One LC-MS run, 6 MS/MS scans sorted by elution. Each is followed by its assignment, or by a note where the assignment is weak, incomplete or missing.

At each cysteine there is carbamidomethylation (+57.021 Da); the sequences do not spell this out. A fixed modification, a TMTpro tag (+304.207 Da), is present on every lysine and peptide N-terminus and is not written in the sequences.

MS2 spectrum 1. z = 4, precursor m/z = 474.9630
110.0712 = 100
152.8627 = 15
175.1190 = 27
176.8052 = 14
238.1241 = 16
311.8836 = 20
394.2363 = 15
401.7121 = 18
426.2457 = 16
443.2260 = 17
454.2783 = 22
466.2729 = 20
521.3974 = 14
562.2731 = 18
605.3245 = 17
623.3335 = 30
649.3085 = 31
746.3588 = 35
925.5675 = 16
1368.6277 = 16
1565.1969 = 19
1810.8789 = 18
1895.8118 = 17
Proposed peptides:
1. SSGSHSHS(ph)PSSHYR (70%)
2. SSGSHS(ph)HSPSSHYR (10%)
Same sequence; the site is what is uncertain.
Observed mass: 1895.823 Da
Marked peaks (best match):
immonium H	110.0712
y6	746.3588
y5	649.3085
b4	623.3335
y1	175.1190
y4	562.2731
b4-H2O	605.3245
y3++	238.1241

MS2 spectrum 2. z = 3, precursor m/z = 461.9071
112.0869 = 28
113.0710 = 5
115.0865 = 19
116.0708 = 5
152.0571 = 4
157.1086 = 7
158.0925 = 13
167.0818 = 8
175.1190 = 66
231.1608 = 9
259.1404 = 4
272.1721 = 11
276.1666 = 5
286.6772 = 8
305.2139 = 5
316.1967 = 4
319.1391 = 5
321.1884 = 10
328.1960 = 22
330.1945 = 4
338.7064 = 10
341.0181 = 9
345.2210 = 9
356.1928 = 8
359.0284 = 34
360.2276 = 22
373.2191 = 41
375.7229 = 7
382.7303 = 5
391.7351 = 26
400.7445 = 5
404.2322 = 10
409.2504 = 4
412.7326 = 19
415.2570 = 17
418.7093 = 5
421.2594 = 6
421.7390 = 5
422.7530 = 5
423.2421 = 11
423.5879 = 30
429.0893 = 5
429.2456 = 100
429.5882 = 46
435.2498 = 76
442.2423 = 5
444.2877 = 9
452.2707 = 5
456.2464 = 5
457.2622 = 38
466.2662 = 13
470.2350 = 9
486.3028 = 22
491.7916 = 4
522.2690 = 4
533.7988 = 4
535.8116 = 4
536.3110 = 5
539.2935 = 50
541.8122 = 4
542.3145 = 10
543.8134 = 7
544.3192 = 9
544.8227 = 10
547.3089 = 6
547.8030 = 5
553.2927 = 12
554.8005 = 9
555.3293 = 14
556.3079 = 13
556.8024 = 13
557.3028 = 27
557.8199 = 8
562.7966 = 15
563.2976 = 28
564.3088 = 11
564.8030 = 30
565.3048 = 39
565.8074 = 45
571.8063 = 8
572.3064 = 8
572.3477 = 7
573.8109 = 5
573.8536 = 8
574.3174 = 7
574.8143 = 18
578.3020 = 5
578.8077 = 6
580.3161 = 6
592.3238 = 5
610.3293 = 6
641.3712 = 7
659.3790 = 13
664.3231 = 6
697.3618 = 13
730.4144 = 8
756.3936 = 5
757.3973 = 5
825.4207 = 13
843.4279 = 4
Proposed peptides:
1. RQSAPS(ph)PTR (99%)
Calculated mass: 1382.6992 Da | Explained intensity: 34% | Observed mass: 1382.699 Da | Residues the ladder does not order: Q2-S3
Marked peaks:
parent-H3PO4+++	429.2456
y1	175.1190
y5-H3PO4	539.2935
y3	373.2191
b6-H3PO4++	457.2622
immonium R-NH3	112.0869
b8-H3PO4++	556.3079
y1-NH3	158.0925
y8-H3PO4	825.4207
b3-NH3	659.3790
y7-H3PO4	697.3618
b3++	338.7064
b1++	231.1608
b4-NH3	730.4144
b2-NH3++	286.6772
y3-NH3	356.1928
b2-NH3	572.3477
y1-H2O	157.1086
y6-H3PO4	610.3293
intact tag	305.2139
y5++	319.1391
y2	276.1666
y4-H3PO4	442.2423
b5++	422.7530
b3-NH3++	330.1945
y2-NH3	259.1404

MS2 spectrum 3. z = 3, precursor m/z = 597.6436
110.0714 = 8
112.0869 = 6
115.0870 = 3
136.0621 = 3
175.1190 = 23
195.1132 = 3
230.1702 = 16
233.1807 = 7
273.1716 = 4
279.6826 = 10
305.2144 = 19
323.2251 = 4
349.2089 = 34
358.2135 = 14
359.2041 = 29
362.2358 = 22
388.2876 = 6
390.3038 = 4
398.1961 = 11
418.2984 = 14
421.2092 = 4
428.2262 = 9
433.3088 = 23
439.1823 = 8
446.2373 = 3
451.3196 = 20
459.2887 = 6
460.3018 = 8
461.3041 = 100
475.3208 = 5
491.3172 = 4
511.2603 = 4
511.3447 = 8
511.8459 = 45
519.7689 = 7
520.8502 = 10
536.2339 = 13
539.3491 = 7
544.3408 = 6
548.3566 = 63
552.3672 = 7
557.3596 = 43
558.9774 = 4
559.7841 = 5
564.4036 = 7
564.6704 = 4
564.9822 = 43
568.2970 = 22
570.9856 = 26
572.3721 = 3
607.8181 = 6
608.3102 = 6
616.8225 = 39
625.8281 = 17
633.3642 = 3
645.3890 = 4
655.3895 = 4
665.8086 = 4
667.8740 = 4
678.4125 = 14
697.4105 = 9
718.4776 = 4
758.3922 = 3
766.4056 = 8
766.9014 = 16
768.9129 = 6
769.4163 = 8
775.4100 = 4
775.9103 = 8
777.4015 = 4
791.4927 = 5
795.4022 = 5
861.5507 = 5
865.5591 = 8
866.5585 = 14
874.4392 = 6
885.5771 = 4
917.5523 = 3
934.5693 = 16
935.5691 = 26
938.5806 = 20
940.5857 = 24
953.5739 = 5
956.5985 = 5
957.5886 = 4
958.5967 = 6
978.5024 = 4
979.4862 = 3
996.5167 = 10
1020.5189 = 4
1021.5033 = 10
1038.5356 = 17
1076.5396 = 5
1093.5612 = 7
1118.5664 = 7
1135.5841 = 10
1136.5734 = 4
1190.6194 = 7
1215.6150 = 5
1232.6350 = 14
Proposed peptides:
1. GVPPPEDLRS(ph)PSR (98%)
Calculated mass: 1789.9049 Da | Explained intensity: 40% | Observed mass: 1789.909 Da | Residues the ladder does not order: P3-D7, L8-R9, P11-S12
Marked peaks:
b2	461.3041
parent-H3PO4+++	564.9822
y11-H3PO4++	616.8225
y6-H3PO4++	349.2089
y3	359.2041
a2	433.3088
y1	175.1190
b1	362.2358
y10-H3PO4++	568.2970
intact tag	305.2144
y9-H3PO4	1038.5356
y11-H3PO4	1232.6350
internal PPPED	536.2339
y6++	398.1961
y10-H3PO4	1135.5841
b7	996.5167
y6-H3PO4	697.4105
y4-H3PO4	428.2262
internal PPED	439.1823
y9-H3PO4++	519.7689
immonium R-NH3	112.0869
internal PPPE	421.2092
b10-H3PO4++	667.8740
y11++	665.8086
b9++	633.3642

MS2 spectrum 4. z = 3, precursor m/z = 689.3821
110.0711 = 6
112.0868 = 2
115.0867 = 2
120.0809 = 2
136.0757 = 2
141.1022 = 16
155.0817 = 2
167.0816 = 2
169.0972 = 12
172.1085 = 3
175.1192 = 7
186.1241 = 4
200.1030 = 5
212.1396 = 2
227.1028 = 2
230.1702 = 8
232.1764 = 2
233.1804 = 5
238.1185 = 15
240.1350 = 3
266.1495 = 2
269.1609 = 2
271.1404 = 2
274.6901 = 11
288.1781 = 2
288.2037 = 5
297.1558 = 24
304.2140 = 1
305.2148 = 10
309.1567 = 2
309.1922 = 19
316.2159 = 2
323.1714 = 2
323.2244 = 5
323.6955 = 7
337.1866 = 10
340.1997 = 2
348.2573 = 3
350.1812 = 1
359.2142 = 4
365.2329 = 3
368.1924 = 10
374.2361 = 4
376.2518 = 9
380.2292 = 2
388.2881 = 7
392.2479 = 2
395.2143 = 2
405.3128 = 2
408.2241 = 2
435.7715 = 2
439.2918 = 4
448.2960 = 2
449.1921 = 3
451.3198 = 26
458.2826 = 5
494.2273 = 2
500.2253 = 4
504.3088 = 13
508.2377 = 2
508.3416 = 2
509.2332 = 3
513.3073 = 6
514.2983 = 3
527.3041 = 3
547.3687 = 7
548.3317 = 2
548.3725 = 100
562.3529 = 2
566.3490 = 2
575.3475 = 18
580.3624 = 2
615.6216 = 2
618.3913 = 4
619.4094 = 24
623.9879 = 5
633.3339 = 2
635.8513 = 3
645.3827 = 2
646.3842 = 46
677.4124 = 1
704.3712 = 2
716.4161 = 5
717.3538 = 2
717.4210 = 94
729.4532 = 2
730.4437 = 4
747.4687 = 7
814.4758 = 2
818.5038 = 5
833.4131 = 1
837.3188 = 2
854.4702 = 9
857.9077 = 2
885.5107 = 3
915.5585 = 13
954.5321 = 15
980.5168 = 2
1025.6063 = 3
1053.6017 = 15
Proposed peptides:
1. AQAAAPAS(ph)VPAQAPK (99%)
Calculated mass: 2065.1218 Da | Explained intensity: 68% | Observed mass: 2065.124 Da | Residues the ladder does not order: S8-V9
Marked peaks:
y2	548.3725
b5	717.4210
b4	646.3842
y1	451.3198
y3	619.4094
internal PAQ	297.1558
b3	575.3475
internal AP-CO	141.1022
b8-H3PO4	954.5321
b9-H3PO4	1053.6017
y6	915.5585
b2	504.3088
internal AP	169.0972
y2++	274.6901
intact tag	305.2148
internal PAQA	368.1924
b1	376.2518
y4	747.4687
internal QA	200.1030
y6++	458.2826
y5	818.5038
y4++	374.2361
y4-NH3	730.4437
a4	618.3913
internal QA-CO	172.1085
b7	885.5107
internal AAP	240.1350
a1	348.2573
y4-H2O	729.4532
internal QAA	271.1404
b6	814.4758

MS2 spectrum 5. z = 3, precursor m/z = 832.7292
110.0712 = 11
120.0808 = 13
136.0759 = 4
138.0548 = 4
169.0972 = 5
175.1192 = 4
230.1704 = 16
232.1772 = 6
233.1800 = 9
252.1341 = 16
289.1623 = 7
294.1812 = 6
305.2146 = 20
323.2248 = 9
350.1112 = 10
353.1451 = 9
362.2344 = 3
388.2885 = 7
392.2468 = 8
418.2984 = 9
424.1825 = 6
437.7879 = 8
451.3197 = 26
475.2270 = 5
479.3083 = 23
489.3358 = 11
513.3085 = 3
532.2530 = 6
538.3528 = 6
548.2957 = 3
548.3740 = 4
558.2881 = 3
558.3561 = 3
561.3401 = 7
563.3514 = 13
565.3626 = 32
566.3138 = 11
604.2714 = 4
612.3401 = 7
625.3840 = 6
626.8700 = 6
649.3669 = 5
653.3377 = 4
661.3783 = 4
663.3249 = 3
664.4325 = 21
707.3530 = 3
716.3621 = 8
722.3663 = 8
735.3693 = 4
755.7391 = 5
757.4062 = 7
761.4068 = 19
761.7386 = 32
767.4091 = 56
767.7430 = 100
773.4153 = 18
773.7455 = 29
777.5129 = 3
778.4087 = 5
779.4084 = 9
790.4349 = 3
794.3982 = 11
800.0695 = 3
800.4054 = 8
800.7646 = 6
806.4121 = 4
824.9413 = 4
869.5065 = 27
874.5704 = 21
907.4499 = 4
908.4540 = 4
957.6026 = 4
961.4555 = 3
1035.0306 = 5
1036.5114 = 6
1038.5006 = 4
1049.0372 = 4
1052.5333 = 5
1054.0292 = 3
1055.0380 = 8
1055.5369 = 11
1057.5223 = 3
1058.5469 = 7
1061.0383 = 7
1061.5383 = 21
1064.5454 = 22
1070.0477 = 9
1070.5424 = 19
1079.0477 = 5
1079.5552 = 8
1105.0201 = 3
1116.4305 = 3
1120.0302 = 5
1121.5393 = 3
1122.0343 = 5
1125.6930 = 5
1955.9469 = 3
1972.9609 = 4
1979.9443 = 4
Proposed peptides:
1. SSSSS(ph)QES(ph)LNRPFSSK (85%)
Calculated mass: 2495.1592 Da | Explained intensity: 16% | Observed mass: 2495.166 Da | Residues the ladder does not order: S5-S8, L9-N10, P12-F13
Marked peaks:
y5	869.5065
y1	451.3197
intact tag	305.2146
immonium F	120.0808
b3	566.3138
b1	392.2468
b5-H3PO4	722.3663
parent-H3PO4+++ 13C	800.4054
y2	538.3528
y3	625.3840
y8++	626.8700
y9-H3PO4++	661.3783
b4	653.3377
parent-H3PO4+++	800.0695
b3-H2O	548.2957
y6++	513.3085

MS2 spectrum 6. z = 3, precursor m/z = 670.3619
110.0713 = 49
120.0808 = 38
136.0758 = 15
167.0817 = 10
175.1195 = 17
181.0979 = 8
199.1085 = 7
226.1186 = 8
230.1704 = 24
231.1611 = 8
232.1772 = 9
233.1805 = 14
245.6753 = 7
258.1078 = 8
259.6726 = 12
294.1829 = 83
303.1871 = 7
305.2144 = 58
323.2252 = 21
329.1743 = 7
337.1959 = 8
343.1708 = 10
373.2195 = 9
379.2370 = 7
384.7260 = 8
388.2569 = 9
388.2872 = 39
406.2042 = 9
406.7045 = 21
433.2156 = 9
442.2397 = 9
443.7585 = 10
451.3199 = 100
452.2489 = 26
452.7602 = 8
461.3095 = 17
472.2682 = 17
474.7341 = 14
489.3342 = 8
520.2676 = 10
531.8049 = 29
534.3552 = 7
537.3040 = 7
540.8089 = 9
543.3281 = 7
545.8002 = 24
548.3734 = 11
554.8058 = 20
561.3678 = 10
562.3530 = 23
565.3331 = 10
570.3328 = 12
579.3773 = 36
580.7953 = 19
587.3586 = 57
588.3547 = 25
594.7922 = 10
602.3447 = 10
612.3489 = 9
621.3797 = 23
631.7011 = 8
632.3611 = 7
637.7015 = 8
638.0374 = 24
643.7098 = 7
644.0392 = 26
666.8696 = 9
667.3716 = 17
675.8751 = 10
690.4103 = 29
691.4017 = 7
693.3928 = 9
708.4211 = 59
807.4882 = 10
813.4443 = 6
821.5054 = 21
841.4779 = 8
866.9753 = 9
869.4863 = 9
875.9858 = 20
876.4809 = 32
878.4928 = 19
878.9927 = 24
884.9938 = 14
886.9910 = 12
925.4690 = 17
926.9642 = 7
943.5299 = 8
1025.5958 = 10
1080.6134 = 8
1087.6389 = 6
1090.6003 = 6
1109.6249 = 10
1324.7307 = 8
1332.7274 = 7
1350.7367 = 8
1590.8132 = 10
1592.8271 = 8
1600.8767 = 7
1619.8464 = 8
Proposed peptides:
1. RGS(ph)PTTGFIEQK (99%)
Calculated mass: 2008.0640 Da | Explained intensity: 42% | Observed mass: 2008.064 Da | Residues the ladder does not order: P4-T6, G7-F8
Marked peaks:
y1	451.3199
b3-H3PO4++	294.1829
y3	708.4211
intact tag	305.2144
b3-H3PO4	587.3586
immonium F	120.0808
y2	579.3773
y3-H2O	690.4103
b8-H3PO4++	545.8002
y2-NH3	562.3530
y4	821.5054
b7-H3PO4++	472.2682
b2++	259.6726
b3++	343.1708
b9-H3PO4++	602.3447
y7-NH3	1109.6249
b8++	594.7922
b6-H3PO4++	443.7585
y2-H2O	561.3678
y6	1025.5958
b5-H2O++	433.2156
b10-H3PO4++	666.8696
b1++	231.1611
y9	1324.7307
b7-H3PO4	943.5299
parent-H3PO4+++	637.7015
b10-H3PO4	1332.7274
y3-NH3	691.4017
b8-H3PO4	1090.6003

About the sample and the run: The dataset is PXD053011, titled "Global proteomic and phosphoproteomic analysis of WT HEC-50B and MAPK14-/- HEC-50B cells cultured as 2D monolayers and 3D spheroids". The origin of the sample is Homo sapiens. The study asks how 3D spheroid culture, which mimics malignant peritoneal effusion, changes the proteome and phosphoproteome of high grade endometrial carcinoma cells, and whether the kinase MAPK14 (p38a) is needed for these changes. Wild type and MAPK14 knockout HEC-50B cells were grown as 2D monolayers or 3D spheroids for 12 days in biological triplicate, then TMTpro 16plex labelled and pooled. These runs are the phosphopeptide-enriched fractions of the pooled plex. CSK lysis, reduction/alkylation, LysC/trypsin digestion, TMTpro 16plex labelling, pooling, high pH reversed-phase fractionation, Fe-NTA phosphopeptide enrichment; nanoLC on Aurora C18, 100 min gradient, Orbitrap Exploris 480 turboTMTpro, HCD. The sample: strain: HEC-50B; material: cells; time: 12 days culture; extract: phosphopeptides (Fe-NTA enrichment); mixed conditions: wild type and MAPK14 knockout, 2D monolayer and 3D spheroid; fraction: 2. The protease here was trypsin. Tandem mass spectra were obtained on Orbitrap Exploris 480 by means of HCD fragmentation.